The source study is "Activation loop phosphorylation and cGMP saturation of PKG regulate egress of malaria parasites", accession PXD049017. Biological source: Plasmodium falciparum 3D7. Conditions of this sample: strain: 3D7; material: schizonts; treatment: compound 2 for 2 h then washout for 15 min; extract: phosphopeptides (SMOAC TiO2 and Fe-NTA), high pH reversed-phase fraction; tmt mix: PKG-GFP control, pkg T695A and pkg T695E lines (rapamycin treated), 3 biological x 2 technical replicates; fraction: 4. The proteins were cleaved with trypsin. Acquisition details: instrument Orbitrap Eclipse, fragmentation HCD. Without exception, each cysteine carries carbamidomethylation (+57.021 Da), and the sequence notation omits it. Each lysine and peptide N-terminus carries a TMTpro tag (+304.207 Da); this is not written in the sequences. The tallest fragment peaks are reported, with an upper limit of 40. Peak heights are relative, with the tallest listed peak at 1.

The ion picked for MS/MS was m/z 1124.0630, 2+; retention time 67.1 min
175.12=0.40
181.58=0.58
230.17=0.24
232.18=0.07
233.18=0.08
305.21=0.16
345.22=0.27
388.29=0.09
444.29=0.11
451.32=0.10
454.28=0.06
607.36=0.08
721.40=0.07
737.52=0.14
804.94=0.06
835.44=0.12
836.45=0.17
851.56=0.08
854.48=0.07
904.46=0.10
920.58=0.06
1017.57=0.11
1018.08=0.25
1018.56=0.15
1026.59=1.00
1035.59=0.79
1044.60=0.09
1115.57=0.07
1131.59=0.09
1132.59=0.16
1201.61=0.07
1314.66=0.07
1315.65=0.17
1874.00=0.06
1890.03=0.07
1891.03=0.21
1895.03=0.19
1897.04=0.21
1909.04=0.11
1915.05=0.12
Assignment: KNS[+79.9663]NLS[+79.9663]NNYVAVR [very high, 99%]
Precursor mass error: +0.3 ppm
Share of listed intensity explained: 28%
Bonds covered: 10 of 12
Taxon: Plasmodium falciparum
Annotation: 175.12 y1 +R, 345.22 y3 +AV, 444.29 y4 +V, 607.36 y5 +Y, 721.40 y6 +N, 835.44 y7 +N, 737.52 b1 +K, 851.56 b2 +N, 1018.56 b3 +S[+79.9663], 1132.59 b4 +N, 904.46 y8-H3PO4, 1131.59 y10-H3PO4, 920.58 b3-H3PO4, 305.21 intact tag